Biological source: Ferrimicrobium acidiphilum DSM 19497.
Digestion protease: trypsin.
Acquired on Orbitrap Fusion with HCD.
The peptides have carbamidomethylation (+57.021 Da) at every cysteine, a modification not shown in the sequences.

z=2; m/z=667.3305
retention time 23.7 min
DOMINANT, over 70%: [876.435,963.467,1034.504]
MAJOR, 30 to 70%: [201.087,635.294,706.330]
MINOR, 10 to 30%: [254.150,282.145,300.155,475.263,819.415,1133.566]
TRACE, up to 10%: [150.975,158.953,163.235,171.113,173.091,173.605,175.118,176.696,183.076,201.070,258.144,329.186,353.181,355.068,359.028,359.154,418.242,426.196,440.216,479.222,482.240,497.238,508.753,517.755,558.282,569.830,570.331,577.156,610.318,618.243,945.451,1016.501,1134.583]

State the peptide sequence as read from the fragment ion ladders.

Neutral precursor mass: 1332.646 Da, from m/z 667.3305 at charge 2+.

y series, reading in from the C-terminus, initial value water plus a proton (19.018):
y1 175.118: +156.100 = R
y ion 418.242: +243.124 = a gap that could be D + K, or R + S
y ion 475.263: +57.021 = G
y ion 635.294: +160.031 = C(+57.02)
y ion 706.330: +71.036 = A
y ion 819.415: +113.085 = L/I
y ion 876.435: +57.020 = G
y ion 963.467: +87.032 = S
y ion 1034.504: +71.037 = A
y ion 1133.566: +99.062 = V
Subtracting the last y ion from MH+: 200.09 = a gap that could be A + E

b ladder, starting at 1.007 for a proton, read from the N-terminus:
b2 201.087: +200.080 = a gap that could be A + E
b3 300.155: +99.068 = V

From these steps alone: (200.080 Da)VASGLACG(243.124 Da)R. Mass does not tell L from I, so L stands for either.

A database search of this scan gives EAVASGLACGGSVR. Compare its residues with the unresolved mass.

200.080: EA, 200.080 by calculation
243.124: GSV, 243.122 by calculation
Its calculated mass is 1332.646 Da, and the precursor gives 1332.646.

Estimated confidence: very high
Annotated peaks: 171.113: AV internal, 173.091: a2, 175.118: y1, 183.076: b2-H2O, 201.087: b2, 258.144: VAS internal, 282.145: b3-H2O, 300.155: b3, 353.181: b4-H2O, 418.242: y4, 440.216: b5-H2O, 475.263: y5, 482.240: y10++, 497.238: b6-H2O, 508.753: y11-H2O++, 517.755: y11++, 558.282: y12-H2O++, 610.318: b7-H2O, 635.294: y6, 706.330: y7, 819.415: y8, 876.435: y9, 945.451: y10-H2O, 963.467: y10, 1016.501: y11-H2O, 1034.504: y11, 1133.566: y12